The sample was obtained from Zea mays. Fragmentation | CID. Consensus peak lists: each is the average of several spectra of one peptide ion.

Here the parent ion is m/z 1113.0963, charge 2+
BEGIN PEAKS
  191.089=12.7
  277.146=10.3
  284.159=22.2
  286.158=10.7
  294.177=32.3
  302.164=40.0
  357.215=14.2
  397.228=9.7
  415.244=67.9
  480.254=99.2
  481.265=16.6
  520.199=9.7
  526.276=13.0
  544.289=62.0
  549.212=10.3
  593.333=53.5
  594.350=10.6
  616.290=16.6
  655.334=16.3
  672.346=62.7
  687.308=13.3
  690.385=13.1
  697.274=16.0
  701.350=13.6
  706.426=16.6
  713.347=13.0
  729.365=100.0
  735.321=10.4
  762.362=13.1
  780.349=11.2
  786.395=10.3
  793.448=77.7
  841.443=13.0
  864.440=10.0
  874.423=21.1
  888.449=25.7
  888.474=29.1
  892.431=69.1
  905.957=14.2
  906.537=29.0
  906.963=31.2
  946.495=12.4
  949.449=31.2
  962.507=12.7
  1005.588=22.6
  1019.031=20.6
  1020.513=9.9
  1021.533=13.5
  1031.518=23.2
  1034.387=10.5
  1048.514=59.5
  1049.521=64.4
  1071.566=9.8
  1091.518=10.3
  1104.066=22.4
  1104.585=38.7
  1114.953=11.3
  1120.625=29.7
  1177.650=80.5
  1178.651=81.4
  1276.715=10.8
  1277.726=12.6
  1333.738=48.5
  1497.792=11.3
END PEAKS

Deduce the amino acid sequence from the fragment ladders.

The neutral mass is 2224.178 Da for the 2+ precursor at m/z 1113.0963.

y-ion ladder, read starting at the C-terminus, from H2O plus a proton (19.018):
y2 294.177: +275.159 = a gap that could be F + K
y3 480.254: +186.077 = W
y4 593.333: +113.079 = L/I
y5 706.426: +113.093 = L/I
y6 793.448: +87.022 = S
y7 906.537: +113.089 = L/I
y8 1005.588: +99.051 = V
y9 1120.625: +115.037 = D
y10 1177.650: +57.025 = G
y11 1276.715: +99.065 = V
y12 1333.738: +57.023 = G
From the last y ion to the intact peptide (MH+): 891.45 = an unread stretch

For the b series, read from the N-terminus and start from a proton (1.007):
b? 302.164: +301.157 = an unread stretch
b? 415.244: +113.080 = L/I
b? 544.289: +129.045 = E
b? 672.346: +128.057 = Q
b? 729.365: +57.019 = G
b? 892.431: +163.066 = Y
b? 949.449: +57.018 = G
b? 1048.514: +99.065 = V

From these steps alone: {301.157}LEQGYGVGDVLSLLW{275.159}. I and L are not distinguished.

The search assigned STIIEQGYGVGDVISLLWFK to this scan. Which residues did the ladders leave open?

The gap of 301.157 is STI, calculated 301.164.
The gap of 275.159 is FK, calculated 275.163.
Its calculated mass is 2224.178 Da, and the precursor gives 2224.178.

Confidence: 0.99
Interpreted peaks:
y2 294.177
y3 480.254
y4 593.333
y5 706.426
y6 793.448
y7 906.537
y8 1005.588
y9 1120.625
y10 1177.650
y11 1276.715
y12 1333.738
y15^2+ 841.443
y16^2+ 905.957
y17^2+ 962.507
y18^2+ 1019.031
b3 302.164
b4 415.244
b5 544.289
b6 672.346
b7 729.365
b8 892.431
b9 949.449
b10 1048.514
y2-17 277.146
b3-18 284.159
b4-18 397.228
b5-18 526.276
b6-17 655.334
b8-18 874.423
a8 864.440
a10 1020.513
parent-18^2+ 1104.066
parent-17^2+ 1104.585
y3 iso1 481.265
b10 iso1 1049.521
y10 iso1 1178.651
y11 iso1 1277.726